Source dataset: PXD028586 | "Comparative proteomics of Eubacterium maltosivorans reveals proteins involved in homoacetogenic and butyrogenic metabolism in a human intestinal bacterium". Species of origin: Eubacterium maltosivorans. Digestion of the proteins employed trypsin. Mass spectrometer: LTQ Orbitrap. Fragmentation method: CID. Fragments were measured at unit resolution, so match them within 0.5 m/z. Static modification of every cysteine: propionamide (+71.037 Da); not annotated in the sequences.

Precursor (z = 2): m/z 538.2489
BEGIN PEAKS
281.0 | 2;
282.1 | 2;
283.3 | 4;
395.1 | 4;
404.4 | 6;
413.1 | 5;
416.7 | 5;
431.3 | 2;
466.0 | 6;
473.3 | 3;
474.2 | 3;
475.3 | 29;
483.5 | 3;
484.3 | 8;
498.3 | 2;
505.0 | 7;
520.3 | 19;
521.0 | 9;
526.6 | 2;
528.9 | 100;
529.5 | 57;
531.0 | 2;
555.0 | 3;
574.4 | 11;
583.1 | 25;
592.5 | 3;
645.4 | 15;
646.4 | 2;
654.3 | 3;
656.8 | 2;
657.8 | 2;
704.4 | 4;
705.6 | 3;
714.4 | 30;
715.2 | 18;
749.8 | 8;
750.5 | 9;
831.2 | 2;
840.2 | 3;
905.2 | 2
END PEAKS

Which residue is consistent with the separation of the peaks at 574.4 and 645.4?
With a residue mass of 71.0, alanine (A) matches the gap of 71.0.

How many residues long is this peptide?
Its length is 11 residues.

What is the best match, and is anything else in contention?
1) EDGEAVADAAK: confident

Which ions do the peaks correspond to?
{"404.4": "y4", "475.3": "y5", "574.4": "y6", "645.4": "y7", "413.1": "b4-H2O", "484.3": "b5-H2O", "583.1": "b6-H2O", "654.3": "b7-H2O", "528.9": "precursor-H2O++", "646.4": "y7 13C"}

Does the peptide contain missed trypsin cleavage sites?
Missed cleavages: none.

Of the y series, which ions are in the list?
y4, y5, y6 and y7.

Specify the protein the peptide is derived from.
YtxH domain-containing protein (CPZ25_016915, A0A4P9CBE9), residues 110 to 120.